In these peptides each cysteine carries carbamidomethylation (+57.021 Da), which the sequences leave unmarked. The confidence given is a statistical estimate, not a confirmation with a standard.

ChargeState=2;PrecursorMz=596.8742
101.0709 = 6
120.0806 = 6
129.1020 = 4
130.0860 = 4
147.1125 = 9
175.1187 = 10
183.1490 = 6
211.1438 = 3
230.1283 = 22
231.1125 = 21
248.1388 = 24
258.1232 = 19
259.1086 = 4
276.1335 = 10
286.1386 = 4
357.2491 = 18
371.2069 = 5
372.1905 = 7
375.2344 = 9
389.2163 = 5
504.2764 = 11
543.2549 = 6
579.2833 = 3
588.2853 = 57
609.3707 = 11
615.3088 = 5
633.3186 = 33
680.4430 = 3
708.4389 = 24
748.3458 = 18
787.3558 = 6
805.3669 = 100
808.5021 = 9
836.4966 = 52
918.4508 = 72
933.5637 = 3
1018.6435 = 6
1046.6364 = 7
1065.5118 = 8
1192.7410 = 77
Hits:
1) RPEILVQPLK [0.99]
Formula: C55H97N15O14; Calculated monoisotopic mass: 1191.7339 Da; Intensity explained: 32%; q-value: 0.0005; Residues the ladder does not order: R1-L5, P8-L9
Fragment assignments: {"101.0709": "imm. Q", "129.1020": "y1-H2O", "130.0860": "y1-NH3", "147.1125": "y1", "357.2491": "y3", "609.3707": "b5", "680.4430": "a6", "708.4389": "b6", "808.5021": "a7", "836.4966": "b7", "1018.6435": "a9", "1046.6364": "b9", "1192.7410": "prec"}

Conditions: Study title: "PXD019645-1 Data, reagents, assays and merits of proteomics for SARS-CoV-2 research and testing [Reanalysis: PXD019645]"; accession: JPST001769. The data also served to build spectral libraries for DIA and PRM assays of SARS-CoV-2 proteins. The sample was digested using trypsin. Spectra were acquired on Orbitrap Fusion Lumos.